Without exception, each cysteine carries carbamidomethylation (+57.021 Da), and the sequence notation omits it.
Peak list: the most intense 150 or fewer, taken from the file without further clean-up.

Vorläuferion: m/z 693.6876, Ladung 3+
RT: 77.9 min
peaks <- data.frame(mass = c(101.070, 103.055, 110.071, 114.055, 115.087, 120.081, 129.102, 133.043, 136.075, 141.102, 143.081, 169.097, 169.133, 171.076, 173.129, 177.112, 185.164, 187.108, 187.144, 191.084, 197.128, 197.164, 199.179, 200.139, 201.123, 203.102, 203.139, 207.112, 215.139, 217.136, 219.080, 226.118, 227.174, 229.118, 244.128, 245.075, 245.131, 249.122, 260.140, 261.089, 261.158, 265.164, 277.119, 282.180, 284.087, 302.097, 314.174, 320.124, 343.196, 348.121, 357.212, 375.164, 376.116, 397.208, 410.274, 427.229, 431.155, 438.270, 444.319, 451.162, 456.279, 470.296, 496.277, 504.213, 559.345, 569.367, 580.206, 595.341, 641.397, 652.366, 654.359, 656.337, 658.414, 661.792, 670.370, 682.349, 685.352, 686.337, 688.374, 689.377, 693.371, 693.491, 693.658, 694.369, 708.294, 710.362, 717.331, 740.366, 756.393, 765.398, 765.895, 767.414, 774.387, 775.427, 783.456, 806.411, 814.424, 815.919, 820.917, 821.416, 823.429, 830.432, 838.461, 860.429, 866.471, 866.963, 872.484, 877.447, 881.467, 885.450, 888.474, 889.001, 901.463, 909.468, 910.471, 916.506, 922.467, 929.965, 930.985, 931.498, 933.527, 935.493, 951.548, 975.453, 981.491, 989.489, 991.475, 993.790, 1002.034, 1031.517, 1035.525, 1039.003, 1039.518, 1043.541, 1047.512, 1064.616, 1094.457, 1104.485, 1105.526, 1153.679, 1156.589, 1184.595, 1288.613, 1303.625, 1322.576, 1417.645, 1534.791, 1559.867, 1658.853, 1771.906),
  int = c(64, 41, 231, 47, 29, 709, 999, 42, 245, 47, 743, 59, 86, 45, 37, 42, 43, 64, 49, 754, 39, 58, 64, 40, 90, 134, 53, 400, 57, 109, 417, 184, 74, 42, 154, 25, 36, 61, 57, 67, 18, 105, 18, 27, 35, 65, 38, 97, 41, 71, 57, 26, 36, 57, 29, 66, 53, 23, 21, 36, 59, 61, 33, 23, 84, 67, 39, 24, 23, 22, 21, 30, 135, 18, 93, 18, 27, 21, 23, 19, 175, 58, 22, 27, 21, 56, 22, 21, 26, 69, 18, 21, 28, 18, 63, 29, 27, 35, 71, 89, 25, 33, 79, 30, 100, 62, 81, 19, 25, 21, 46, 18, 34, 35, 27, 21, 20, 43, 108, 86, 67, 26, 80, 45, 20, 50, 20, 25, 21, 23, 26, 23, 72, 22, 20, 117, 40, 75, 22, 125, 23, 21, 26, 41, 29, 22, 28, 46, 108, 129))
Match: SMEGDFMKPAIDVVDKLLA, probability 99%
Elemental formula: C92H151N21O29S2; Calculated monoisotopic mass: 2078.0428 Da; Precursor mass error: -0.9 ppm; Bonds covered: 11 of 18; From protein: Retinoid-inducible serine carboxypeptidase (Scpep1, Q920A5)
Fragment annotation:
a2 191.084
F immonium 120.081
b2 219.080
y6 658.414
y11 1153.679
y17++ 930.985
y16++ 866.471
a3 320.124
y5 559.345
b3 348.121
int(EGD) 302.097
int(DKLL) 470.296
int(VDKL) 456.279
int(DKL) 357.212
int(PAID) 397.208
y2 203.139
y14 1559.867
b17-H2O++ 929.965
int(VDK) 343.196
b10 1094.457
int(GDFM) 451.162
int(EGD-H2O) 284.087
int(PAIDV) 496.277
b12 1322.576
int(KPAI) 410.274
int(PAI) 282.180
int(PAIDVV) 595.341
y12++ 641.397
y4 444.319
y17-NH3++ 922.467
b12++ 661.792

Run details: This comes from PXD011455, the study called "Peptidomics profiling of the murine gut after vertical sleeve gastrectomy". The material is from Mus musculus. Sample details: extract: 80% acetonitrile supernatant, HLB solid phase extraction, reduced and alkylated peptides. Measurement was carried out with no protease digestion. The data come from Q Exactive.